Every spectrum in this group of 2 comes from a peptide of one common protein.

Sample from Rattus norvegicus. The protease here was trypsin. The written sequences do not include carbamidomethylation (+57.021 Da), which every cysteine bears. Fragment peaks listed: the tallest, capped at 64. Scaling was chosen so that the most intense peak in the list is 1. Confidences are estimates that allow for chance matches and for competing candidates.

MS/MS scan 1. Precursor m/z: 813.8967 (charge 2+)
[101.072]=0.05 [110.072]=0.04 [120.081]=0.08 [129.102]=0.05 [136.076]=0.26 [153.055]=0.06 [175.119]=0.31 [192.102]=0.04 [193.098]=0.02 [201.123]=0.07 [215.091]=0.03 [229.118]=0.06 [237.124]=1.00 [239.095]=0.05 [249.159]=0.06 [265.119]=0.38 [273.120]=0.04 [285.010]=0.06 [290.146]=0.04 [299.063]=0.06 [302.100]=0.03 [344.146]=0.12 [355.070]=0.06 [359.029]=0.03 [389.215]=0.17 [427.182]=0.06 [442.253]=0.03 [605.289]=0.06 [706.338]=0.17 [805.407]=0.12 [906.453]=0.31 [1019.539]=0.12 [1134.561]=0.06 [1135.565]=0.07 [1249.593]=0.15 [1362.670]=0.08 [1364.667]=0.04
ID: TYIDDITVTTDVDR
Confidence in the match: near certain, 99%
Explained peaks: 237.124 = a2; 265.119 = b2; 906.453 = y8; 175.119 = y1; 136.076 = imm(Y); 389.215 = y3; 706.338 = y6; 1249.593 = y11; 1019.539 = y9; 805.407 = y7; 344.146 = int. IDD; 1362.670 = y12; 1135.565 = y10 isotope; 201.123 = int. TV; 1134.561 = y10; 605.289 = y5; 229.118 = int. ID; 273.120 = y2-17; 290.146 = y2

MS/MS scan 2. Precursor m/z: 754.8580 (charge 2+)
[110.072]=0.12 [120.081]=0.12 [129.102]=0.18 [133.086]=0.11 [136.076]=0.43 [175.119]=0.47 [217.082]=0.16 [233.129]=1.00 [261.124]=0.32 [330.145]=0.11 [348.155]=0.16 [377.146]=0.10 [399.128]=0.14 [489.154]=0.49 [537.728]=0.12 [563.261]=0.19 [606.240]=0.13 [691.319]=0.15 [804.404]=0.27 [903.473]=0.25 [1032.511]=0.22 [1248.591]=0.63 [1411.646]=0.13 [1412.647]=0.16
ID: PYSEEVLQLCDR
Confidence in the match: near certain, 99%
Explained peaks: 233.129 = a2; 1248.591 = y10; 175.119 = y1; 136.076 = imm(Y); 261.124 = b2; 804.404 = y6; 903.473 = y7; 1032.511 = y8; 563.261 = y4; 1412.647 = y11 isotope; 217.082 = int. SE; 348.155 = b3; 691.319 = y5; 1411.646 = y11; 606.240 = b5; 330.145 = b3-18

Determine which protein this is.
Beta-glucuronidase (Gusb, P06760).

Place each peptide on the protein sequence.
TYIDDITVTTDVDR (225-238), PYSEEVLQLCDR (383-394).

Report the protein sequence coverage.
Coverage = 26/648 residues = 4%.